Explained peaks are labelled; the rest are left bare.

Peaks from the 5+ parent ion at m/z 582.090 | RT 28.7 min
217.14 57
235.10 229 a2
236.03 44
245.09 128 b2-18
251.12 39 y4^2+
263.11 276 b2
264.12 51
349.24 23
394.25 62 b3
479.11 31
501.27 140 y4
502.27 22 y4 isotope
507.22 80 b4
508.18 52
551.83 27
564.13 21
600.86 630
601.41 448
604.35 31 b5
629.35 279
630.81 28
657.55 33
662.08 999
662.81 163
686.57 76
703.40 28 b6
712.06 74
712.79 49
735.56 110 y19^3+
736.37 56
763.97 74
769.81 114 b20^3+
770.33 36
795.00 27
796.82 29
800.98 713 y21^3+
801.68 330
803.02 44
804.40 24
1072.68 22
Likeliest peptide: YVMLPVADQDQCIRHYEGSTVPEKK (confidence 90%)
PTMs: none
Chemical formula: C127H200N34O40S2
Monoisotopic mass: 2905.4102 Da
Share of listed intensity explained: 35%
From protein: Haptoglobin (HP, P00738)
Position in protein: 298-322
Taxon: Homo sapiens
Residues the ladder does not order: Y1-V2, A7-T20, P22-K25

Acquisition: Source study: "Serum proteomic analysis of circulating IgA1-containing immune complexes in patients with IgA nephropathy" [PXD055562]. Species of origin: Homo sapiens. Experimental condition: material: blood serum; extract: polymeric IgA1 fraction. Proteolysis: trypsin. What were the spectra measured on? LTQ Orbitrap Velos. Low-resolution MS/MS; allow 0.5 m/z on fragment masses.